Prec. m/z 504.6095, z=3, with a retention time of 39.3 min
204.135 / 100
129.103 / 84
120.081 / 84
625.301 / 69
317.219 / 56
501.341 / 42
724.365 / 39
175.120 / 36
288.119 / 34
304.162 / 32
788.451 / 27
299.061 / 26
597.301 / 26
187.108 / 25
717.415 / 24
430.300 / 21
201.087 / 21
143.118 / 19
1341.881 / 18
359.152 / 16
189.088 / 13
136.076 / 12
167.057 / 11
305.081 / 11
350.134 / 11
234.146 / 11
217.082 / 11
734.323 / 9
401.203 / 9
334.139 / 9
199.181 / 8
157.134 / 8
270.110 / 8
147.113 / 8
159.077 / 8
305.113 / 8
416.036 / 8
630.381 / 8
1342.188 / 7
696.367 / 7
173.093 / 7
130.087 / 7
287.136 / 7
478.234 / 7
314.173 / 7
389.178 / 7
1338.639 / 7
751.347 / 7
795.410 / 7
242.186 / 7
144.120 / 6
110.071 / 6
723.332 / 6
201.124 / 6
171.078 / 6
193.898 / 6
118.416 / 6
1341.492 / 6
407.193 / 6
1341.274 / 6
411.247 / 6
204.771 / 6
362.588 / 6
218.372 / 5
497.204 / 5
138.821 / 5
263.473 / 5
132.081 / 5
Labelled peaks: none made
Top candidate: unidentified

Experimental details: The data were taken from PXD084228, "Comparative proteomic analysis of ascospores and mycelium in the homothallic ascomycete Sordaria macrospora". This one is from Sordaria macrospora. Sample conditions: genotype: wild type; medium: SWG medium. Proteins were subjected to digestion with trypsin. Peptides were fragmented with HCD and the spectra were recorded on Q Exactive HF.